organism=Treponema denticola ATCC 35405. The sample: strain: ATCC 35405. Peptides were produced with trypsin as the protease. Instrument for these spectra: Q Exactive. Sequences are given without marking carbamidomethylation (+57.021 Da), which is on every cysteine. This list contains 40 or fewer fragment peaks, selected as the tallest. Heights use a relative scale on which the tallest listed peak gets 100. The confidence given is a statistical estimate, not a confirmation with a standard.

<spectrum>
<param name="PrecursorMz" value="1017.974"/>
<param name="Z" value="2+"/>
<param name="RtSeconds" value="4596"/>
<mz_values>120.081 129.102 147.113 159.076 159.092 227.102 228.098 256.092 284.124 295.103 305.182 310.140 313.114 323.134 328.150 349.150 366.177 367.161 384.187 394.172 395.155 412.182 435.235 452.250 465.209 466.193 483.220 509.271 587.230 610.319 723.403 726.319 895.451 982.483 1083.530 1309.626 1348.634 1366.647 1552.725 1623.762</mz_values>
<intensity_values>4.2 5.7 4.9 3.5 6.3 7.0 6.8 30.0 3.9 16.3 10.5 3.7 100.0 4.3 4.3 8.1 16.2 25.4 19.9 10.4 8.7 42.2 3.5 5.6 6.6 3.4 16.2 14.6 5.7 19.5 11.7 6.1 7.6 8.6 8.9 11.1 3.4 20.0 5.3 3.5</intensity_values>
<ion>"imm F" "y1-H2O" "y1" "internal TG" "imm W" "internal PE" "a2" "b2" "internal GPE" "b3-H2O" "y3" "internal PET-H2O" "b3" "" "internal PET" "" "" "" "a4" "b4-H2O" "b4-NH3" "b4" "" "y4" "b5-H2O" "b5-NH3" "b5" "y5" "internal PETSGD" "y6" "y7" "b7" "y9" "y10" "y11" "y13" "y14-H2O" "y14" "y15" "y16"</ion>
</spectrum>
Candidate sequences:
1) (+26.02)-DNGVAWGPETSGDITGFGTK - 70%